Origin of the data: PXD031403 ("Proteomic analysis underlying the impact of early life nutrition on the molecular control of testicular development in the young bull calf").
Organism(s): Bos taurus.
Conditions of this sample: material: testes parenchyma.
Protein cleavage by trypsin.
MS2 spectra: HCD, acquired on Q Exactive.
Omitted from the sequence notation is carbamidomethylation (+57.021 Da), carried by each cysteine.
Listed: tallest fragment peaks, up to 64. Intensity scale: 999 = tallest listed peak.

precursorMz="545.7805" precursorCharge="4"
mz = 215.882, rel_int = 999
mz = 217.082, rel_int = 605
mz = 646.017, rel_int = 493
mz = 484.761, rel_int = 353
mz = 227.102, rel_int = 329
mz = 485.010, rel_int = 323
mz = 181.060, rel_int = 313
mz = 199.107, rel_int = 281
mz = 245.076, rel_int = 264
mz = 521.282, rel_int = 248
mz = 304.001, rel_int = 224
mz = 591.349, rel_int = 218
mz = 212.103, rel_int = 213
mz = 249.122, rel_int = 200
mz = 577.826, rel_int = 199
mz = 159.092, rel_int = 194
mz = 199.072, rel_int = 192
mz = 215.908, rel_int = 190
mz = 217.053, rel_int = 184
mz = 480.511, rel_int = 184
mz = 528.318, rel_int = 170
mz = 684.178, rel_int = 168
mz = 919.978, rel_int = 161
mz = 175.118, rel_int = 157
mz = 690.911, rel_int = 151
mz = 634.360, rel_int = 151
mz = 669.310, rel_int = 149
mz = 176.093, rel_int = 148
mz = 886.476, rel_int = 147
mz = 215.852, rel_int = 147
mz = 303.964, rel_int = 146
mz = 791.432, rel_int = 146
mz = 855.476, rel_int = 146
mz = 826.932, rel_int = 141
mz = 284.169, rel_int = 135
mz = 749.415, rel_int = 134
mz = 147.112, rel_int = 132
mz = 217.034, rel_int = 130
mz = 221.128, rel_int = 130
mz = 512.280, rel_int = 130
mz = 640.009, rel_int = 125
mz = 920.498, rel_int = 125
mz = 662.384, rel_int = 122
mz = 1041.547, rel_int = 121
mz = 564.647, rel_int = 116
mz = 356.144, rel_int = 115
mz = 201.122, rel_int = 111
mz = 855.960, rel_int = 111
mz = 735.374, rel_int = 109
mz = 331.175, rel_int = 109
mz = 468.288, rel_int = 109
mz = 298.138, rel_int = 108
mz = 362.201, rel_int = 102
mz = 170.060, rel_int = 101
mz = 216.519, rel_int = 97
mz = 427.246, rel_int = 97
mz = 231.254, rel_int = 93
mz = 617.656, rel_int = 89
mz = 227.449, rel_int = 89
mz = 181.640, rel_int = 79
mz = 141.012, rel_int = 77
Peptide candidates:
* DEPEEAELILHDALHLAHK (0.99)
Formula: C96H150N26O32; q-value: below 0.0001; From protein: Tetratricopeptide repeat domain 19 (TTC19, A0AAA9SNM2); Protein's organism: Bos taurus; Stretches of unproven order: D1-E2, E5-E7, H11-H15, L16-A17
Fragment annotation: 147.112 -> y1 | 217.082 -> a2 | 245.076 -> b2 | 284.169 -> y2 | 356.144 -> EPE internal | 468.288 -> y4 | 484.761 -> y17⁴⁺ | 485.010 -> y17⁴⁺ 13C | 512.280 -> y9-H2O²⁺ | 521.282 -> y9²⁺ | 577.826 -> y10²⁺ | 634.360 -> y11²⁺ | 646.017 -> y17³⁺ | 669.310 -> PEEAEL internal | 690.911 -> y12²⁺ | 855.476 -> y15²⁺ | 886.476 -> y8-H2O | 919.978 -> y16²⁺ | 1041.547 -> y9